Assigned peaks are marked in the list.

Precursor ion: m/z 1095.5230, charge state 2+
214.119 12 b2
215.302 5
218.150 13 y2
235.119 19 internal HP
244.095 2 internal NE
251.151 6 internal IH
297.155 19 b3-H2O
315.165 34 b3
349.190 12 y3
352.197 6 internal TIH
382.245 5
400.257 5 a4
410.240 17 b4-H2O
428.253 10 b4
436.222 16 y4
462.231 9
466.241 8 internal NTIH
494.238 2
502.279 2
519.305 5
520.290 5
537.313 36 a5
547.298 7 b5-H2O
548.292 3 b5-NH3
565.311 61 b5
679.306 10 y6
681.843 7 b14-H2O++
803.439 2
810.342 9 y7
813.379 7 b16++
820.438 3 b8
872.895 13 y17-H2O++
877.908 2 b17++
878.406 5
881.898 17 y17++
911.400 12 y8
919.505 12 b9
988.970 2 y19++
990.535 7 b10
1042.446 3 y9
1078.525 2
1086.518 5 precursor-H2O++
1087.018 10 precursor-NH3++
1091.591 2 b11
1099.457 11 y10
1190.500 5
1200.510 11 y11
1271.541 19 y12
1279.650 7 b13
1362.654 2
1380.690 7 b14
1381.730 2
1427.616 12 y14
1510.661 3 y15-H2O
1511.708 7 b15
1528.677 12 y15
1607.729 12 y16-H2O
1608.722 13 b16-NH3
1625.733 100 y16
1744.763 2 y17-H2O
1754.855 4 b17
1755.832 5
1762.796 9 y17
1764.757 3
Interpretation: VNTIHPTGVATGMTMNESMAK [very strong]
Theoretical neutral mass: 2189.0279 Da
Precursor mass error: +1.6 ppm
Bond coverage: 18 of 20
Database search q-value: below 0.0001
Source protein: Dehydrogenase (FRAAL0356, Q0RTR6)
Residues: 224-244
Taxon: Frankia alni
Observed mass: 2189.031 Da
Order taken from the database: V1-N2, A20-K21

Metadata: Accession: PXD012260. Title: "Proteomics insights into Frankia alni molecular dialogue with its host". The sample under study is from Frankia alni ACN14a. The sample: strain: ACN14a. Digestion was done with trypsin. Spectra from Q Exactive.